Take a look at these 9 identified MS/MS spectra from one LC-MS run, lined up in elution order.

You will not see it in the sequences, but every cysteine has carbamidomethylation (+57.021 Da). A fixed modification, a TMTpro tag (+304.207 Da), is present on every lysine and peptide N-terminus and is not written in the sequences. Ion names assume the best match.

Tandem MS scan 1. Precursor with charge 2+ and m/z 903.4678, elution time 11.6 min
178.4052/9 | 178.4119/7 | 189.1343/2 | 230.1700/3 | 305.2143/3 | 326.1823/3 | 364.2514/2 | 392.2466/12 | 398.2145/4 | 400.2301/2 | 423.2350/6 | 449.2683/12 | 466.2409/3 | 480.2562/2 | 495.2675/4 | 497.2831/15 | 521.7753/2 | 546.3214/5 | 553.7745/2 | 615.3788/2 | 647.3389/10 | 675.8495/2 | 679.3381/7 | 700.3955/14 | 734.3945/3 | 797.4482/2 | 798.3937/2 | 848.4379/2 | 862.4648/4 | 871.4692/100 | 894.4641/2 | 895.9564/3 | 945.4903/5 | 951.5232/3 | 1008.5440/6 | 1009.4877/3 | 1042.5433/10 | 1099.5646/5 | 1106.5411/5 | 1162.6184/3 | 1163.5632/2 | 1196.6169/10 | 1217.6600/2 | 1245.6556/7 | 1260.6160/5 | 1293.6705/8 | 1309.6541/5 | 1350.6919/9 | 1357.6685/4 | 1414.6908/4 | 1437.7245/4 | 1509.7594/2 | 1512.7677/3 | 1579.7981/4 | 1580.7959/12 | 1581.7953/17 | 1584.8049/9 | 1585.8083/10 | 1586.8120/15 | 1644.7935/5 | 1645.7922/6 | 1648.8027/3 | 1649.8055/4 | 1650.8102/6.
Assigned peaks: 189.13 [y1 +R(me)], 400.23 [y4 +PGG], 497.28 [y5 +P], 798.39 [y8 +PGM(ox)], 1009.49 [y11 +PGG], 1106.54 [y12 +P], 553.77 [y12²⁺], 1163.56 [y13 +G], 1260.62 [y14 +P], 1357.67 [y15 +P], 679.34 [y15²⁺], 1414.69 [y16 +G], 392.25 [b1 +S], 449.27 [b2 +G], 546.32 [b3 +P], 700.40 [b5 +PG], 797.45 [b6 +P], 951.52 [b8 +PG], 1008.54 [b9 +G], 1162.62 [b11 +PG], 1309.65 [b12 +M(ox)], 480.26 [y5-NH3], 734.39 [y8-CH4SO], 848.44 [y10-CH4SO], 945.49 [y11-CH4SO], 1042.54 [y12-CH4SO], 521.78 [y12-CH4SO²⁺], 1099.56 [y13-CH4SO], 1196.62 [y14-CH4SO], 1293.67 [y15-CH4SO], 647.34 [y15-CH4SO²⁺], 1350.69 [y16-CH4SO], 1245.66 [b12-CH4SO], 364.25 [a1], 871.47 [prec-CH4SO²⁺], 894.46 [prec-H2O²⁺], 305.21 [tag ion]
Best hit: SGPPGPPGGPGM(ox)PPGGR(me)
Reliability: 0.85
Mass error: -0.2 ppm; Share of listed intensity explained: 66%

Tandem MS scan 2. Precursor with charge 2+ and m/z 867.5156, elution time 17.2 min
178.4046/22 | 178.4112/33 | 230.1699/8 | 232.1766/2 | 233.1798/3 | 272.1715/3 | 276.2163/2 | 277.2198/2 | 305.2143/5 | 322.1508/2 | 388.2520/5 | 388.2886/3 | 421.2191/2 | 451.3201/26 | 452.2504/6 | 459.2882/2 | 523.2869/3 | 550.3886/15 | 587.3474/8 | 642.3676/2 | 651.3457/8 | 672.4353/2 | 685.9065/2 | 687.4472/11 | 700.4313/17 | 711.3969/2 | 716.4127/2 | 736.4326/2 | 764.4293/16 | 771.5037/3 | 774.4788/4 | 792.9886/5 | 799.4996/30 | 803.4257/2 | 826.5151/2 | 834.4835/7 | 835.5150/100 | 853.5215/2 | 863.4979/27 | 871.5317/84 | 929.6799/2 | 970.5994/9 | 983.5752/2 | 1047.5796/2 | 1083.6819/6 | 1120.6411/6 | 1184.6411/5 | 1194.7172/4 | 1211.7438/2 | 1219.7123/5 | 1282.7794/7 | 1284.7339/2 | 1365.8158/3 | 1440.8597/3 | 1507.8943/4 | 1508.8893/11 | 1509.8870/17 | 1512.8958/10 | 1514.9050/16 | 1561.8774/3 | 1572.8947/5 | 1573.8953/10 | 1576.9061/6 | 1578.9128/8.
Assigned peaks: 451.32 [y1 +K], 550.39 [y2 +V], 687.45 [y3 +H], 774.48 [y4 +S], 871.53 [y5 +P], 970.60 [y6 +V], 1083.68 [y7 +L], 1211.74 [y8 +Q], 1282.78 [y9 +A], 452.25 [b1 +M(ox)], 523.29 [b2 +A], 651.35 [b3 +Q], 764.43 [b4 +L], 863.50 [b5 +V], 1047.58 [b7 +PS], 1184.64 [b8 +H], 853.52 [y5-H2O], 1194.72 [y8-NH3], 459.29 [b2-CH4SO], 587.35 [b3-CH4SO], 700.43 [b4-CH4SO], 799.50 [b5-CH4SO], 1120.64 [b8-CH4SO], 1219.71 [b9-CH4SO], 736.43 [a4], 835.52 [prec-CH4SO²⁺], 322.15 [PSH internal], 421.22 [VPSH internal], 305.21 [tag ion]
Best hit: M(ox)AQLVPSHVK
Reliability: 0.99
Mass error: +0.7 ppm; Share of listed intensity explained: 66%; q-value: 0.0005; Peptide ends: one end was not made by the enzyme

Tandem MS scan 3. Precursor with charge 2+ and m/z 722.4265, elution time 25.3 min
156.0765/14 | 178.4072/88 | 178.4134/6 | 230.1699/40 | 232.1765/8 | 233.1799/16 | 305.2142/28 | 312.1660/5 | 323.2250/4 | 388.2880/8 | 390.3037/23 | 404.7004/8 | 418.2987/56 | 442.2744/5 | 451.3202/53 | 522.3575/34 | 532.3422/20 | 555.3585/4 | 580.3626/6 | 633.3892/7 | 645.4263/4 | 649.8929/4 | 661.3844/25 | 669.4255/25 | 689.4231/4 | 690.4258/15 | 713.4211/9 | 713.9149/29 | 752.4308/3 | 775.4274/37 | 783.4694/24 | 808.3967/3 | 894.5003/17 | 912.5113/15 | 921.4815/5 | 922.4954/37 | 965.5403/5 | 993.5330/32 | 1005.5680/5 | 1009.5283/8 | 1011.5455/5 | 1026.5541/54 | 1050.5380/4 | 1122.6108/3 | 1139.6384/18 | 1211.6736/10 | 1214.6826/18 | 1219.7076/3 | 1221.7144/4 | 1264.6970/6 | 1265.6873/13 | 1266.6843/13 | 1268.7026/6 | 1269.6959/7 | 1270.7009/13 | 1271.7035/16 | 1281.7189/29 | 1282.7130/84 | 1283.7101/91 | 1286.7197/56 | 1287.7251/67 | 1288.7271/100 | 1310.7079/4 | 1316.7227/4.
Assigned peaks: 451.32 [y1 +K], 522.36 [y2 +A], 669.43 [y3 +F], 783.47 [y4 +N], 912.51 [y5 +E], 1026.55 [y6 +N], 418.30 [b1 +I], 532.34 [b2 +N], 661.38 [b3 +E], 775.43 [b4 +N], 922.50 [b5 +F], 993.53 [b6 +A], 894.50 [y5-H2O], 1009.53 [y6-NH3], 390.30 [a1], 633.39 [a3], 965.54 [a6], 713.42 [prec-H2O²⁺], 713.91 [prec-NH3²⁺], 305.21 [tag ion]
Best hit: INENFAK
Reliability: 0.99
Mass error: +0.4 ppm; Share of listed intensity explained: 39%; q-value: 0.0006; Peptide ends: one end was not made by the enzyme

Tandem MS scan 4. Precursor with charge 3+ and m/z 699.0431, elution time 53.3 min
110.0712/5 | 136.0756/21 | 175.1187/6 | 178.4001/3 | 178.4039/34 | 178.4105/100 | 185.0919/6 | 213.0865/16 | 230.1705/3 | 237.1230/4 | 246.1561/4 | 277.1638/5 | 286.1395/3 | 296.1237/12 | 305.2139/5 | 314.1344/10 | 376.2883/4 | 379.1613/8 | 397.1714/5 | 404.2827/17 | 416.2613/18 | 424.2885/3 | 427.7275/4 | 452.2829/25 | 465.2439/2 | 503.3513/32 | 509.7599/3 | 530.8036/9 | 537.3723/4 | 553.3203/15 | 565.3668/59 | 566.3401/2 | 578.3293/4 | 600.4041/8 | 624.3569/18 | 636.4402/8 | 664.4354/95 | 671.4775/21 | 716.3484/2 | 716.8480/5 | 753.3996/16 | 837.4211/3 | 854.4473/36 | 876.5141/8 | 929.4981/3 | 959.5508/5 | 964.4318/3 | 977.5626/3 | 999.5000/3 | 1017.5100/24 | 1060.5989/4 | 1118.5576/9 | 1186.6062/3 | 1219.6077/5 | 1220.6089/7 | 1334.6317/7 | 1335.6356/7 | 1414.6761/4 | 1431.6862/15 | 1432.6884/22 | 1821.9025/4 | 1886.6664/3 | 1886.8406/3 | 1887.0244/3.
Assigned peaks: 175.12 [y1 +R], 664.44 [y3 +KG], 876.51 [y5 +DP], 1186.61 [y7 +M(diox)F], 753.40 [b4], 1219.61 [b8], 1334.63 [b9 +D], 1431.69 [b10 +P], 286.14 [DGL internal], 136.08 [Y immonium], 305.21 [tag ion], 1220.61 [b8 13C], 1335.64 [b9 13C], 1432.69 [b10 13C]
Best hit: YDGLVGM(diox)FDPKGR
Reliability: 0.85
Mass error: +0.5 ppm; Share of listed intensity explained: 27%; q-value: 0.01

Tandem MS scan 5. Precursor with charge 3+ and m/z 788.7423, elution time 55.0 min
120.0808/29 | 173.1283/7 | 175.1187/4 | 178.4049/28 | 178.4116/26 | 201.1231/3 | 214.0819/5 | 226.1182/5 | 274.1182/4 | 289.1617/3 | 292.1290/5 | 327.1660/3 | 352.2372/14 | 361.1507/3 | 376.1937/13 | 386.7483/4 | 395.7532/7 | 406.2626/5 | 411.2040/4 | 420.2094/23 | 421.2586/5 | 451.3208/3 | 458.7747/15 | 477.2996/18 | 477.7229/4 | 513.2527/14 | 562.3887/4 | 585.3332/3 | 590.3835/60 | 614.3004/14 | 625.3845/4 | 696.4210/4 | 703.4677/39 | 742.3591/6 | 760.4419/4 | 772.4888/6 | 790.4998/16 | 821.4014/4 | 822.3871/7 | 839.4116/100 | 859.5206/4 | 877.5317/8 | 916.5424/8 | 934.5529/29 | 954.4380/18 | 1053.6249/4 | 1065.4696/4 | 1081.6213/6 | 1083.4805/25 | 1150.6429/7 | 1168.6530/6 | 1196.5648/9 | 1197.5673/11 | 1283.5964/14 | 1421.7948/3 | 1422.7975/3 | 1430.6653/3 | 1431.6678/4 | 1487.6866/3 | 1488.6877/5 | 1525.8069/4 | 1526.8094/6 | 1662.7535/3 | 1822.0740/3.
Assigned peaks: 175.12 [y1 +R], 289.16 [y2 +N], 376.19 [y3 +S], 513.25 [y4 +H], 614.30 [y5 +T], 742.36 [y6 +Q], 839.41 [y7 +P], 420.21 [y7²⁺], 954.44 [y8 +D], 477.72 [y8²⁺], 1083.48 [y9 +E], 1196.56 [y10 +L], 1283.60 [y11 +S], 1430.67 [y12 +F], 1487.69 [y13 +G], 406.26 [b1 +T], 477.30 [b2 +A], 590.38 [b3 +L], 703.47 [b4 +L], 790.50 [b5 +S], 877.53 [b6 +S], 934.55 [b7 +G], 1081.62 [b8 +F], 1168.65 [b9 +S], 1525.81 [b12 +LED], 821.40 [y7-H2O], 822.39 [y7-NH3], 411.20 [y7-H2O²⁺], 1065.47 [y9-H2O], 772.49 [b5-H2O], 859.52 [b6-H2O], 916.54 [b7-H2O], 1150.64 [b9-H2O], 562.39 [a3], 1053.62 [a8], 173.13 [LS-CO internal], 201.12 [LS internal], 226.12 [PQ internal], 274.12 [SGF-H2O internal], 292.13 [SGF internal], 327.17 [PQT internal], 120.08 [F immonium], 1197.57 [y10 13C], 1431.67 [y12 13C], 1488.69 [y13 13C], 1526.81 [b12 13C]
Best hit: TALLSSGFSLEDPQTHSNR
Reliability: 0.99
Mass error: +0.4 ppm; Share of listed intensity explained: 81%; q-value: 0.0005; Peptide ends: one end was not made by the enzyme

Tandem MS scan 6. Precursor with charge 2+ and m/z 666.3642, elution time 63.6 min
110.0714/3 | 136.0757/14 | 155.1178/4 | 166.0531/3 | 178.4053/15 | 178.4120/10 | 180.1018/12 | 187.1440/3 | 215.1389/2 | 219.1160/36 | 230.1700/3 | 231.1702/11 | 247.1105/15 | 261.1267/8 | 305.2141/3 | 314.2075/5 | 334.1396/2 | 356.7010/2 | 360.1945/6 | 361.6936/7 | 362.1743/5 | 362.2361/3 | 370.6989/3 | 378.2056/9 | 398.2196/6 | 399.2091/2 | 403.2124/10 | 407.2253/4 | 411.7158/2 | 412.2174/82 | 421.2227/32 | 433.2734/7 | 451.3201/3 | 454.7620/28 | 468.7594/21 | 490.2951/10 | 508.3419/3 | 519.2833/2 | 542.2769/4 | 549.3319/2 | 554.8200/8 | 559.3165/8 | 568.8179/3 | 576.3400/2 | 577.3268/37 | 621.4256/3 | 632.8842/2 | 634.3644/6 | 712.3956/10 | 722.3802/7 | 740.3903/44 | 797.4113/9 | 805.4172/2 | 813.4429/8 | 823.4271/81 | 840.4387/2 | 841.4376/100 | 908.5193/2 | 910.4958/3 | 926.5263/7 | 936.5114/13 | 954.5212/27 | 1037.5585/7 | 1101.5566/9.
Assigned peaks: 231.17 [y2 +VL], 378.21 [y3 +M(ox)], 362.24 [b1 +G], 433.27 [b2 +A], 490.30 [b3 +G], 577.33 [b4 +S], 740.39 [b5 +Y], 841.44 [b6 +T], 954.52 [b7 +I], 1101.56 [b8 +M(ox)], 314.21 [y3-CH4SO], 360.19 [y3-H2O], 559.32 [b4-H2O], 722.38 [b5-H2O], 823.43 [b6-H2O], 936.51 [b7-H2O], 1037.56 [b8-CH4SO], 549.33 [a4], 712.40 [a5], 813.44 [a6], 926.53 [a7], 634.36 [prec-CH4SO²⁺], 187.14 [TI-CO internal], 215.14 [TI internal], 219.12 [M(ox)V-CO internal], 247.11 [M(ox)V internal], 261.13 [IM(ox) internal], 362.17 [TIM(ox) internal], 136.08 [Y immonium], 305.21 [tag ion]
Best hit: GAGSYTIM(ox)VL
Reliability: 0.99
Mass error: +0.8 ppm; Share of listed intensity explained: 63%; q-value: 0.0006; Peptide ends: one end was not made by the enzyme

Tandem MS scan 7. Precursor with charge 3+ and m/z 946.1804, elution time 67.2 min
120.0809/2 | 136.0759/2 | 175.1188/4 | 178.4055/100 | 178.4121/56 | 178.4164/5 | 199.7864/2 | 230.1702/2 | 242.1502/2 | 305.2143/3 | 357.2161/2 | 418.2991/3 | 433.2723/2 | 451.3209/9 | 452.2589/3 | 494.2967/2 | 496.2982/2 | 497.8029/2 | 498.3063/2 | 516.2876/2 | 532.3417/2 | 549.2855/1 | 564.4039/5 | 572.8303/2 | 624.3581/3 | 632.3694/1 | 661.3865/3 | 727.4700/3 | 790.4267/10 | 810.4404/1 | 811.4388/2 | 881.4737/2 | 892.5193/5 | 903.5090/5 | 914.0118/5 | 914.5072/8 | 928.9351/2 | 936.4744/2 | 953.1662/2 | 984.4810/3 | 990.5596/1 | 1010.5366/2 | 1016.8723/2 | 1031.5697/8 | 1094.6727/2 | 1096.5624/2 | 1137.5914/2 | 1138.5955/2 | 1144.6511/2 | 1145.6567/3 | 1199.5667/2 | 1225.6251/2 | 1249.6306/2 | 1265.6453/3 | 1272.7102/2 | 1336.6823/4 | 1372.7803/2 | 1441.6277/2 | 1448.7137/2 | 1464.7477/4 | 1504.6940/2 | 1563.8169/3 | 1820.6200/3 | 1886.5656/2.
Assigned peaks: 175.12 [y1 +R], 496.30 [y4 +ALH], 624.36 [y5 +Q], 810.44 [y6 +W], 881.47 [y7 +A], 1137.59 [y9 +QQ], 1265.65 [y10 +Q], 1336.68 [y11 +A], 1464.75 [y12 +Q], 1563.82 [y13 +V], 433.27 [b1 +Q], 532.34 [b2 +V], 661.39 [b3 +E], 790.43 [b4 +E], 903.51 [b5 +L], 1031.57 [b6 +Q], 1144.65 [b7 +L], 1272.71 [b8 +Q], 305.21 [tag ion], 811.44 [y6 13C], 1138.60 [y9 13C], 1145.66 [b7 13C]
Best hit: QVEELQLQVQAQQQAWQALHR as its M+1 isotope
Reliability: 0.99
Share of listed intensity explained: 22%; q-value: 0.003

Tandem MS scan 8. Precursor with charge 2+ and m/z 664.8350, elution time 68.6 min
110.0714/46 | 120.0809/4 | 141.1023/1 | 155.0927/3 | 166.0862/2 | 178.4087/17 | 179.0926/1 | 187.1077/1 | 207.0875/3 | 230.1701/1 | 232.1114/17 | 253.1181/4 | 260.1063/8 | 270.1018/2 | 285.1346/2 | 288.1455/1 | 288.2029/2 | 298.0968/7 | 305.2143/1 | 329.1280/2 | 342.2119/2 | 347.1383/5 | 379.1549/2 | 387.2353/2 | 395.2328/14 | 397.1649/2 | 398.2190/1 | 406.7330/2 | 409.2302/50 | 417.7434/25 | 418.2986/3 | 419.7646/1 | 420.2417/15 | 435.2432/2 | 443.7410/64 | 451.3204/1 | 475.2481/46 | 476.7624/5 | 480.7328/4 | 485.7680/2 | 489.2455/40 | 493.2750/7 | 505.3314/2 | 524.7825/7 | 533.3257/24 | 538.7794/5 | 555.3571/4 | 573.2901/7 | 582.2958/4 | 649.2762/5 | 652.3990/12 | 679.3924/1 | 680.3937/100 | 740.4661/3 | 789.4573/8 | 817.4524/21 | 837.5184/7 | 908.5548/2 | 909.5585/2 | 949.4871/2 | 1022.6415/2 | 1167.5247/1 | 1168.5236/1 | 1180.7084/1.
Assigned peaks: 166.09 [y1 +F], 253.12 [y2 +S], 649.28 [y5 +HCV], 420.24 [b1 +D], 533.33 [b2 +L], 680.39 [b3 +F], 817.45 [b4 +H], 409.23 [b4²⁺], 489.25 [b5²⁺ +C], 538.78 [b6²⁺ +V], 582.30 [b7²⁺ +S], 573.29 [b7-H2O²⁺], 505.33 [a2], 652.40 [a3], 789.46 [a4], 187.11 [VS internal], 232.11 [CV-CO internal], 260.11 [CV internal], 270.10 [HC-CO internal], 285.13 [FH internal], 298.10 [HC internal], 329.13 [CVS-H2O internal], 347.14 [CVS internal], 397.16 [HCV internal], 398.22 [LFH internal], 110.07 [H immonium], 120.08 [F immonium], 305.21 [tag ion]
Best hit: DLFHCVSF
Reliability: 0.99
Mass error: -0.1 ppm; Share of listed intensity explained: 62%; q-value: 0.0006; Peptide ends: one end was not made by the enzyme

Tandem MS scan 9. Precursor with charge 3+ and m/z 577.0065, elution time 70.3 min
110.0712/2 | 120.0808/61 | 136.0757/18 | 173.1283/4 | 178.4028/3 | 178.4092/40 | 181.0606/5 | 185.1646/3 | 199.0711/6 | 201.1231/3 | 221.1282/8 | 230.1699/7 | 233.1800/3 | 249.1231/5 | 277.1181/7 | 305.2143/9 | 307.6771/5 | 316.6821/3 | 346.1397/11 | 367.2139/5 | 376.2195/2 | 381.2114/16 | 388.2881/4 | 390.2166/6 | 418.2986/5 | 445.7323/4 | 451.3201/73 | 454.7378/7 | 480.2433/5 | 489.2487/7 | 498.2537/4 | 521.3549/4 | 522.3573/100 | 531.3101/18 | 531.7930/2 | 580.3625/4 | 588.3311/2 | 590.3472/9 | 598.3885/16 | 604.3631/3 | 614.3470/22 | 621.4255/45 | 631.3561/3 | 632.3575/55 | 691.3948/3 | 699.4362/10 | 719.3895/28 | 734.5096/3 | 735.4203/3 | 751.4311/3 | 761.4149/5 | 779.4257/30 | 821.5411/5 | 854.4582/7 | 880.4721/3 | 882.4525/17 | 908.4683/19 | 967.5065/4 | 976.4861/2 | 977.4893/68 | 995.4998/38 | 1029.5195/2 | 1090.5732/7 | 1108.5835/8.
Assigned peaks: 451.32 [y1 +K], 522.36 [y2 +A], 621.43 [y3 +V], 734.51 [y4 +L], 821.54 [y5 +S], 531.31 [b2 +PE], 632.36 [b3 +T], 779.43 [b4 +F], 908.47 [b5 +E], 995.50 [b6 +S], 1108.58 [b7 +L], 614.35 [b3-H2O], 761.41 [b4-H2O], 977.49 [b6-H2O], 1090.57 [b7-H2O], 604.36 [a3], 751.43 [a4], 880.47 [a5], 967.51 [a6], 173.13 [SL-CO internal], 201.12 [SL internal], 221.13 [TF-CO internal], 249.12 [TF internal], 277.12 [FE internal], 120.08 [F immonium], 305.21 [tag ion]
Best hit: PETFESLVAK
Reliability: 0.99
Mass error: +1.3 ppm; Share of listed intensity explained: 68%; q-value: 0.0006

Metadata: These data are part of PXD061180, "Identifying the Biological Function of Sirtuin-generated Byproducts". The sample under study is from Homo sapiens. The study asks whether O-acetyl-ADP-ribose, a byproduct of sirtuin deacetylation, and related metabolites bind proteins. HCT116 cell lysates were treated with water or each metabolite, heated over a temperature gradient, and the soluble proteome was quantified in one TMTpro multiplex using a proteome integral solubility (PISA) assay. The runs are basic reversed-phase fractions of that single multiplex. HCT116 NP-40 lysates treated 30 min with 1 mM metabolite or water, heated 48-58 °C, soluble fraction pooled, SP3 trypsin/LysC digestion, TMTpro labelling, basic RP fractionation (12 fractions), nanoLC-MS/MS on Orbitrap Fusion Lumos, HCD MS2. Recorded for this sample: strain: HCT116; material: cell lysate; extract: soluble fraction after 48-58 °C heat gradient; multiplexed treatments: water control, O-acetyl-ADP-ribose, ADP-ribose, nicotinamide, NAD, AMP (1 mM each). The digestion used trypsin. The mass spectrometer used was Orbitrap Fusion Lumos, with HCD as the fragmentation method.